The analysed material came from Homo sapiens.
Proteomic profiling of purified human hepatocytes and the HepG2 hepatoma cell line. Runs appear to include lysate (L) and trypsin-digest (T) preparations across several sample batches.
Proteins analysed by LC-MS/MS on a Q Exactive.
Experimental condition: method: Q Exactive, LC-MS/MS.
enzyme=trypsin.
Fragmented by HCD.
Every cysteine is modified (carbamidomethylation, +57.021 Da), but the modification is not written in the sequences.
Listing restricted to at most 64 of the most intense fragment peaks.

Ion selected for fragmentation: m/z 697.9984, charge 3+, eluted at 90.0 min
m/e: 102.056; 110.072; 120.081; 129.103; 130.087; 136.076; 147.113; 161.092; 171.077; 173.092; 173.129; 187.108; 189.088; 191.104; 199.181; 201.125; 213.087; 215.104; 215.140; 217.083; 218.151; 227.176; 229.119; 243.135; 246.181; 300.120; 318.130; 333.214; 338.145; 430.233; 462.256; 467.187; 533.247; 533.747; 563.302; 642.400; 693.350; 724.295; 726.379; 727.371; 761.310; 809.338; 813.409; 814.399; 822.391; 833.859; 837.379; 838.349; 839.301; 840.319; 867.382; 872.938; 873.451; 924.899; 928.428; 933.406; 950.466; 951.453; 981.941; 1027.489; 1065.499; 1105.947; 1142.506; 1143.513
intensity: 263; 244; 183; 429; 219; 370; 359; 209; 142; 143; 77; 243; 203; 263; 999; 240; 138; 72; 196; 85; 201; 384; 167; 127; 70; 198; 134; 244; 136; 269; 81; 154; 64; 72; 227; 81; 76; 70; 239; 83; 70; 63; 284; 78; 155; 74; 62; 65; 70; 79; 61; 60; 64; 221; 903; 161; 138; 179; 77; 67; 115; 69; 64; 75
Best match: LLEAHEEQN(deam)VDSYTESVK (0.80); alternatively LLEAHEEQ(deam)NVDSYTESVK (0.20)
These differ only in where the modification sits.
Species: Homo sapiens
Fragment matches under the best match: a2 = 199.181; y8 = 928.428; y1-H2O = 129.103; b2 = 227.176; imm Y = 136.076; y1 = 147.113; y7 = 813.409; imm E = 102.056; imm H = 110.072; y3 = 333.214; int. SV = 187.108; y6 = 726.379; y5 = 563.302; y16-NH3(2+) = 924.899; y1-NH3 = 130.087; int. ES-CO = 189.088; int. TES-H2O = 300.120; int. LE-CO = 215.140; y16(2+) = 933.406; b7 = 822.391; int. EAHE = 467.187; b8 = 950.466; int. EAH = 338.145; int. TES = 318.130; int. LE = 243.135; b9 = 1065.499; int. ES = 217.083; y4 = 462.256; b6 = 693.350; y10 isotope = 1143.513; int. N(deam)V = 215.104; b9(2+) isotope = 533.747; y2 = 246.181; y9 = 1027.489; b9(2+) = 533.247; y10 = 1142.506